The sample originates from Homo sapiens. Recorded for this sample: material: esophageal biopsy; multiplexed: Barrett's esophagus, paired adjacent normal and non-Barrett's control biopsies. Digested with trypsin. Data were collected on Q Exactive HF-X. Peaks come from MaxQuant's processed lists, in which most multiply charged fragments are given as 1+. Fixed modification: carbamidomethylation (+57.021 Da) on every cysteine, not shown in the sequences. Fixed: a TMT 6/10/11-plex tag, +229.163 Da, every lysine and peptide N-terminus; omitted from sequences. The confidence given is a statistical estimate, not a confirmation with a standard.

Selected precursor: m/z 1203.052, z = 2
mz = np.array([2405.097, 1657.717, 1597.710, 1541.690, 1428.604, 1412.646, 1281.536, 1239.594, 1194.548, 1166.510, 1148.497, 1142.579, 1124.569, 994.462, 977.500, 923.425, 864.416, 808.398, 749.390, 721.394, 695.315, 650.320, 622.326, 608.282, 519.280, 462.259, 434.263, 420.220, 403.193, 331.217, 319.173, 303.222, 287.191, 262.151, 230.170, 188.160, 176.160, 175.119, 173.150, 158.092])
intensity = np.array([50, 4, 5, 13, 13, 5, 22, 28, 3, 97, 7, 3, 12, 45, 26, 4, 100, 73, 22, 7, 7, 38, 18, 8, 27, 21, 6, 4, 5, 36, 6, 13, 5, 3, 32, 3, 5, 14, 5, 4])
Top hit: TMGMVDIFN[+0.9840]GDADLSGMTGSR
Certainty: 0.99
PTMs: deamidation on N9
Explained intensity: 96%
Bond coverage: 18 of 20
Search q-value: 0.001
Order not fixed by the main ion series: G10-D11, G16-M17
Fragment matches:
175.119: y1
262.151: y2
319.173: y3
420.220: y4
608.282: y6
695.315: y7
808.398: y8
923.425: y9
994.462: y10
1166.510: y12
1281.536: y13
1428.604: y14
1541.690: y15
331.217: b1
462.259: b2
519.280: b3
650.320: b4
749.390: b5
864.416: b6
977.500: b7
1124.569: b8
1239.594: b9
1597.710: b13
158.092: y1-NH3
403.193: y4-NH3
1148.497: y12-H2O
303.222: a1
434.263: a2
622.326: a4
721.394: a5
1194.548: prec-NH3²⁺
2405.097: prec
230.170: cleaved tag